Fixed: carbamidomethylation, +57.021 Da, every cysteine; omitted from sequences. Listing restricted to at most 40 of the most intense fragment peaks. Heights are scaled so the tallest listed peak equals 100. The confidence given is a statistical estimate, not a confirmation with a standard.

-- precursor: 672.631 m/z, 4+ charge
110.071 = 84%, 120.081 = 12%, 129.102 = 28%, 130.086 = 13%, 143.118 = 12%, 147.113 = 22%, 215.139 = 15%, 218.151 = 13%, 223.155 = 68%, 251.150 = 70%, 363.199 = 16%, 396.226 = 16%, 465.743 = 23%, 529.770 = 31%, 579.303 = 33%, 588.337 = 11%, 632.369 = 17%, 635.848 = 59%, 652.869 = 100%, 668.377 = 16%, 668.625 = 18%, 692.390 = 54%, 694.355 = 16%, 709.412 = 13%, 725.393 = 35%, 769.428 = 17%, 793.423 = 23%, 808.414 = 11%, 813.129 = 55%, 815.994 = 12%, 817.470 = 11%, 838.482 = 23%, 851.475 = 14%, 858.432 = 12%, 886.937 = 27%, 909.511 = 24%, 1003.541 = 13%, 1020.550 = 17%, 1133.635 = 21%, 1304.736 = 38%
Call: HIAAATEVHQVLIPGLQALHDALAAK
Reliability: confident
Formula: C121H199N35O34 | Calculated mass: 2686.4919 Da | Share of listed intensity explained: 88% | Backbone bonds with an ion: 15 of 25 | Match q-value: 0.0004 | Protein match: Fumarate hydratase, mitochondrial (fh, A0A2U9C5M1) | Species: Scophthalmus maximus
Peak assignments: 147.113 y1, 218.151 y2, 588.337 y6, 725.393 y7, 363.199 y7++, 838.482 y8, 909.511 y9, 1304.736 y13, 652.869 y13++, 709.412 y14++, 632.369 y18+++, 813.129 y24+++, 251.150 b2, 694.355 b7, 793.423 b8, 465.743 b9++, 529.770 b10++, 579.303 b11++, 635.848 b12++, 692.390 b13++, 769.428 b15++, 129.102 y1-H2O, 130.086 y1-NH3, 1020.550 y10-NH3, 1133.635 y11-NH3, 817.470 b16-NH3++, 223.155 a2, 668.377 precursor-NH3++++, 396.226 int PGLQ, 110.071 imm. H, 668.625 precursor-NH3++++ M+1

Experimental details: organism=Scophthalmus maximus. The sample: material: liver lipid droplets; time: 48 hours post-injection; treatment: PBS injection (control). The peptides come from proteins digested with trypsin. Instrument used: Q Exactive HF. Fragmentation used: HCD.